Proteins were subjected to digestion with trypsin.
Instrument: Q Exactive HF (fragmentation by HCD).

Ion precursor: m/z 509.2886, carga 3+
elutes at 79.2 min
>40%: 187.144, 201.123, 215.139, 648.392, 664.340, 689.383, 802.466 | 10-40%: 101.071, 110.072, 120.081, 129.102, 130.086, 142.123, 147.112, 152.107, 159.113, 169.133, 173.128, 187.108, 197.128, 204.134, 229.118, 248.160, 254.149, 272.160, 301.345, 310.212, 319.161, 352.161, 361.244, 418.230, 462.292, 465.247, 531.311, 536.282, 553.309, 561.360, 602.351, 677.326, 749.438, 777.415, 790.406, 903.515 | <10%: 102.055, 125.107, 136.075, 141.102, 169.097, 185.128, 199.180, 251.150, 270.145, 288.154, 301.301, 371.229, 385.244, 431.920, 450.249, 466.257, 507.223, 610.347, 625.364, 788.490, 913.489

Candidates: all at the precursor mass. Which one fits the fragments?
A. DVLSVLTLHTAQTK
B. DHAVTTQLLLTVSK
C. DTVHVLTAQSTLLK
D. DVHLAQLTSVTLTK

Best fit: D
The matched b and y ions number 3 for A, 1 for B, 3 for C and 12 for D.

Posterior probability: 99%
Assignments: b6 664.34, y6 648.39, b5 536.28, b3 352.16, y7 749.44, y1 147.11, y4 462.29, b4 465.25, y1-H2O 129.10, y2 248.16, y10++ 531.31, a2 187.11, imm H 110.07, y5 561.36, y1-NH3 130.09, y3 361.24, imm Q 101.07, TSV internal 288.15, TSV-H2O internal 270.15
Likely co-fragmented peptide: LTLSALVDGK [z=2] - y2 204.13, b2 215.14, y3 319.16, y4 418.23, y6 602.35, y7 689.38, y8 802.47, y9 903.52